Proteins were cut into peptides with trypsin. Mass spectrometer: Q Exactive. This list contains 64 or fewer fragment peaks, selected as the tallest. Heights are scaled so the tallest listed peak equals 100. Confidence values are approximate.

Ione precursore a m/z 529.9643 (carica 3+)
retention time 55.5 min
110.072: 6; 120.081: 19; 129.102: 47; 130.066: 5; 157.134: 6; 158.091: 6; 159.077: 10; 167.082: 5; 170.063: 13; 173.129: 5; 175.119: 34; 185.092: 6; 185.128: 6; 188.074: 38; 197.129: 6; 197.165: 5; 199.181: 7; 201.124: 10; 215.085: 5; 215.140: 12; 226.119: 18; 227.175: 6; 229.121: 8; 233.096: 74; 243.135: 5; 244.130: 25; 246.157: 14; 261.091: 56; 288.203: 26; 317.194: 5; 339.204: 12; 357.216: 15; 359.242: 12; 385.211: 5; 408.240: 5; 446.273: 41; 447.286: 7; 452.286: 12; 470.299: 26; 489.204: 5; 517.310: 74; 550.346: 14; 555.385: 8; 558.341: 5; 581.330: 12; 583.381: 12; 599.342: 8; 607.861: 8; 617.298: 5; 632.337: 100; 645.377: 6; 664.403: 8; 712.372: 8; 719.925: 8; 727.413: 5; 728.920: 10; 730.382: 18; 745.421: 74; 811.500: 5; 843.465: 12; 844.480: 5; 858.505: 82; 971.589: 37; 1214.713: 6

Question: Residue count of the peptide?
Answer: The peptide is 14 residues long.

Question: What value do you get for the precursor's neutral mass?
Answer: The value is 1586.871 Da, the product of (m/z − 1.00728) and 3.

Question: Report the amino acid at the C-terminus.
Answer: It is arginine (R).

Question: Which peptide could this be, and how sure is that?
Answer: MEIDKLLLDASLAR (0.99)

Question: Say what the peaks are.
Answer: 175.119: y1; 246.157: y2; 359.242: y3; 446.273: y4; 517.310: y5; 632.337: y6; 745.421: y7; 858.505: y8; 971.589: y9; 550.346: y10^2; 1214.713: y11; 607.861: y11^2; 664.403: y12^2; 728.920: y13^2; 261.091: b2; 489.204: b4; 617.298: b5; 730.382: b6; 843.465: b7; 158.091: y1-NH3; 727.413: y7-H2O; 599.342: y11-NH3^2; 719.925: y13-H2O^2; 712.372: b6-H2O; 233.096: a2; 157.134: internal-LA-CO; 159.077: internal-AS; 173.129: internal-SL-CO; 185.128: internal-LA; 199.181: internal-LL-CO; 201.124: internal-SL; 215.140: internal-EI-CO; 227.175: internal-LL; 229.121: internal-ID; 243.135: internal-EI; 244.130: internal-DK; 357.216: internal-IDK; 470.299: internal-IDKL

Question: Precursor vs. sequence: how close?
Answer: The m/z calculates to 529.9640, so the error is +0.6 ppm.

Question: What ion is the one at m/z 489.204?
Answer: The peak at m/z 489.204 is assigned to b4, which represents the first 4 residues (MEID), charge 1+.